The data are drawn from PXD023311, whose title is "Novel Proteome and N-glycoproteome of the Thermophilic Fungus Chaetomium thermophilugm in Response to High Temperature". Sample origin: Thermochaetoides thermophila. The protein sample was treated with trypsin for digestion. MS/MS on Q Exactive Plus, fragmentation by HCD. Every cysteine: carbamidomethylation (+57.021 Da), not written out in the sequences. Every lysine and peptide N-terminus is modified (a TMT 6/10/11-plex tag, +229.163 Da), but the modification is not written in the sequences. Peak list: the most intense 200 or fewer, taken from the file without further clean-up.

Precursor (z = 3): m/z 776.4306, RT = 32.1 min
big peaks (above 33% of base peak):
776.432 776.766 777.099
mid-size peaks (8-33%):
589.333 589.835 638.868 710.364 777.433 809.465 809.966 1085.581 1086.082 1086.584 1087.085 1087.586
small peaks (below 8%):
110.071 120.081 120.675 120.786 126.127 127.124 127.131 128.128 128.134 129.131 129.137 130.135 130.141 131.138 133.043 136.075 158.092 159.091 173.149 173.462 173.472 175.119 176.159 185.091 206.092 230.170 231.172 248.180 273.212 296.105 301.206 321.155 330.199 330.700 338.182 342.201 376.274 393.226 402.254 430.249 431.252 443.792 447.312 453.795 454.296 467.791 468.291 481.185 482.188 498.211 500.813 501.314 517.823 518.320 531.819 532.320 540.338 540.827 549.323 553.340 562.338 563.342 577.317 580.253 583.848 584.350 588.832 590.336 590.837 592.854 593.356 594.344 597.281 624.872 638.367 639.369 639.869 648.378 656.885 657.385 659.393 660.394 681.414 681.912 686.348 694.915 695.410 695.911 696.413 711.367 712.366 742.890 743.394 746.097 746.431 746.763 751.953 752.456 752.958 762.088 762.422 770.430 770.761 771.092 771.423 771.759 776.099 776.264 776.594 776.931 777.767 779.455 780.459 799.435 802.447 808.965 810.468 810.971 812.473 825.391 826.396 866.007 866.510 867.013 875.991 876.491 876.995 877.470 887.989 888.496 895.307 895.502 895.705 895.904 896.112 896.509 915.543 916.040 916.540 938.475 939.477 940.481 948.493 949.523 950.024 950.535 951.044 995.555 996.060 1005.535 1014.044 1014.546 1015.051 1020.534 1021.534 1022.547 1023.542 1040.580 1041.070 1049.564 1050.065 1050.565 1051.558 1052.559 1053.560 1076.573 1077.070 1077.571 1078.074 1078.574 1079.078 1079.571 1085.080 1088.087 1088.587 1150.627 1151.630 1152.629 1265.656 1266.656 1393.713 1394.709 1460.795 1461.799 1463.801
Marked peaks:
| m/z | ion |
|---|---|
| 175.119 | y1 |
| 338.182 | y2 |
| 498.211 | y3 |
| 597.281 | y4 |
| 710.364 | y5 |
| 825.391 | y6 |
| 938.475 | y7 |
| 1051.558 | y8 |
| 1150.627 | y9 |
| 1265.656 | y10 |
| 1393.713 | y11 |
| 875.991 | y12^2 |
| 949.523 | y13^2 |
| 1014.044 | y14^2 |
| 301.206 | b1 |
| 430.249 | b2 |
| 577.317 | b3 |
| 467.791 | b4^2 |
| 531.819 | b5^2 |
| 589.333 | b6^2 |
| 638.868 | b7^2 |
| 695.410 | b8^2 |
| 751.953 | b9^2 |
| 809.465 | b10^2 |
| 866.007 | b11^2 |
| 915.543 | b12^2 |
| 995.555 | b13^2 |
| 158.092 | y1-17 |
| 321.155 | y2-17 |
| 481.185 | y3-17 |
| 580.253 | y4-17 |
| 1005.535 | y14-17^2 |
| 273.212 | a1 |
| 402.254 | a2 |
| 549.323 | a3 |
| 770.430 | prec-18^3 |
| 770.761 | prec-17^3 |
| 776.432 | prec^3 |
| 342.201 | int IID |
| 120.081 | imm F |
| 133.043 | imm C(cam) |
| 136.075 | imm Y |
| 230.170 | tag ion |
| 126.127 | tag reporter |
| 127.124 | tag reporter |
| 127.131 | tag reporter |
| 128.128 | tag reporter |
| 128.134 | tag reporter |
| 129.131 | tag reporter |
| 129.137 | tag reporter |
| 130.135 | tag reporter |
| 130.141 | tag reporter |
| 131.138 | tag reporter |
| 231.172 | tag ion M+1 |
| 431.252 | b2 M+1 |
| 468.291 | b4^2 M+1 |
| 482.188 | y3-17 M+1 |
| 532.320 | b5^2 M+1 |
| 589.835 | b6^2 M+1 |
| 590.336 | b6^2 M+2 |
| 590.837 | b6^2 M+3 |
| 639.369 | b7^2 M+1 |
| 639.869 | b7^2 M+2 |
| 695.911 | b8^2 M+1 |
| 696.413 | b8^2 M+2 |
| 711.367 | y5 M+1 |
| 712.366 | y5 M+2 |
| 752.456 | b9^2 M+1 |
| 752.958 | b9^2 M+2 |
| 771.092 | prec-17^3 M+1 |
| 771.423 | prec-17^3 M+2 |
| 771.759 | prec-17^3 M+3 |
| 776.766 | prec^3 M+1 |
| 777.099 | prec^3 M+2 |
| 777.433 | prec^3 M+3 |
| 809.966 | b10^2 M+1 |
| 810.468 | b10^2 M+2 |
| 810.971 | b10^2 M+3 |
| 826.396 | y6 M+1 |
| 866.510 | b11^2 M+1 |
| 867.013 | b11^2 M+2 |
| 876.491 | y12^2 M+1 |
| 876.995 | y12^2 M+2 |
| 916.040 | b12^2 M+1 |
| 916.540 | b12^2 M+2 |
| 939.477 | y7 M+1 |
| 940.481 | y7 M+2 |
| 950.024 | y13^2 M+1 |
| 996.060 | b13^2 M+1 |
| 1014.546 | y14^2 M+1 |
| 1015.051 | y14^2 M+2 |
| 1052.559 | y8 M+1 |
| 1053.560 | y8 M+2 |
| 1151.630 | y9 M+1 |
| 1152.629 | y9 M+2 |
| 1266.656 | y10 M+1 |
| 1394.709 | y11 M+1 |
Likeliest peptide: AEFKQDVIIDLVCYR [very strong]
Modified residues: only the fixed ones | Calculated monoisotopic mass: 2326.2761 Da | Precursor mass error: -2.6 ppm | Bonds covered: 14 of 14 | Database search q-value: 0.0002 | Neutral mass: 2326.270 Da | Residues the ladder does not order: none